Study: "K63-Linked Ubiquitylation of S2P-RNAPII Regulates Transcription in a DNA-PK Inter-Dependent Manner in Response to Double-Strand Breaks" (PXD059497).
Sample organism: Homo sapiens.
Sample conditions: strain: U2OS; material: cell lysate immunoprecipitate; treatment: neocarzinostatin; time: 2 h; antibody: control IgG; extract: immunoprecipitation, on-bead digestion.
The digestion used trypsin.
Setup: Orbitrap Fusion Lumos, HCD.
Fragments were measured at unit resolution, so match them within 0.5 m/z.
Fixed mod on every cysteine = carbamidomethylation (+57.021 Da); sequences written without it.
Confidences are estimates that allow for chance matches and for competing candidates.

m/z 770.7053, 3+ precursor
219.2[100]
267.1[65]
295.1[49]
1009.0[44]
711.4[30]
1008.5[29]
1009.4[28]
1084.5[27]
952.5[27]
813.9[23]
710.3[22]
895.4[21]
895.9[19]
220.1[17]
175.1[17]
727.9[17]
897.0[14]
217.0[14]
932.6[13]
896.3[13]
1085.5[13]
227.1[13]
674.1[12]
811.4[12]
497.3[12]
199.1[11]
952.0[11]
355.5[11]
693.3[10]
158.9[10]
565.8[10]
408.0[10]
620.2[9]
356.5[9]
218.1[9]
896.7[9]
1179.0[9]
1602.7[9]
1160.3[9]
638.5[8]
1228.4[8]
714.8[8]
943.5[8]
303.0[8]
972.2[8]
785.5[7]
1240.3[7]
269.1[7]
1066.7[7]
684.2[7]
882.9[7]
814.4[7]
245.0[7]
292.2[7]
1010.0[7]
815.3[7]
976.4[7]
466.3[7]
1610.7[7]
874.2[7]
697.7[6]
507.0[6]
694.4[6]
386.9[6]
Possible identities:
* YMLLYGDRVDSWTPFYQR, firm
Formula: C108H152N26O29S; Calculated monoisotopic mass: 2309.0939 Da; Mass error: +0.1 ppm; Explained intensity: 38%; Backbone bonds with an ion: 11 of 17; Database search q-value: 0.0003; From protein: Contactin-associated protein 1 (CNTNAP1, P78357); Residues: 100-117; Species: Homo sapiens; Observed mass: 2309.094 Da
Peak identities: {"175.1": "y1+", "466.3": "y3+", "710.3": "y5+", "811.4": "y6+", "1084.5": "y8+", "727.9": "y11++", "785.5": "y12++", "813.9": "y13++", "895.4": "y14++", "952.0": "y15++", "1009.0": "y16++", "295.1": "b2+", "408.0": "b3+", "684.2": "b5+", "693.3": "y5-NH3+", "267.1": "a2+", "1085.5": "y8+ 13C"}